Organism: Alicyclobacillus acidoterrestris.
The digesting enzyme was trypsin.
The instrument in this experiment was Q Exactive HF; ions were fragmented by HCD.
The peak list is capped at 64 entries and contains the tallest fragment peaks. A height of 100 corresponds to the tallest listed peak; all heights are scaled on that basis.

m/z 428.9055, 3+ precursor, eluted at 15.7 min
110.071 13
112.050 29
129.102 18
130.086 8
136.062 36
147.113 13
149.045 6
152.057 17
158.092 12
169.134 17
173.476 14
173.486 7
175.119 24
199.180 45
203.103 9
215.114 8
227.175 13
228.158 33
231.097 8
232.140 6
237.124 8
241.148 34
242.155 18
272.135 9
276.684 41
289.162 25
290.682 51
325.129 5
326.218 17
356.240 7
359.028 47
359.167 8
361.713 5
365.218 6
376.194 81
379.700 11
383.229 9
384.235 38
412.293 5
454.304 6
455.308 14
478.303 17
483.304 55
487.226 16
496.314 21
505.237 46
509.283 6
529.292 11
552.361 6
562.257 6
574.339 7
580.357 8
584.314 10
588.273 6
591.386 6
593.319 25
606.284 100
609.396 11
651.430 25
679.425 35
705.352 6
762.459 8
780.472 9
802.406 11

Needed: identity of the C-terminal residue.
Arginine, i.e. R.

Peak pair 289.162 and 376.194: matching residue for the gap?
The separation is 87.032, consistent with serine (S) at residue mass 87.032.

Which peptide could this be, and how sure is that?
VQRVPVTESGGR 0.99

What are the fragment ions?
606.284 y(6)
376.194 y(4)
483.304 b(4)
290.682 b(5)^2
505.237 y(5)
384.235 b(3)
679.425 b(6)
651.430 a(6)
289.162 y(3)
593.319 y(11)^2
175.119 y(1)
242.155 b(4)^2
487.226 y(5)-H2O
455.308 a(4)
158.092 y(1)-NH3
529.292 y(10)^2
802.406 y(8)
584.314 y(11)-H2O^2
203.103 TE-CO internal
780.472 b(7)
272.135 y(3)-NH3
359.167 y(4)-NH3
215.114 y(2)-NH3
231.097 TE internal
580.357 b(5)
762.459 b(7)-H2O
356.240 a(3)
705.352 y(7)
588.273 y(6)-H2O
552.361 a(5)
232.140 y(2)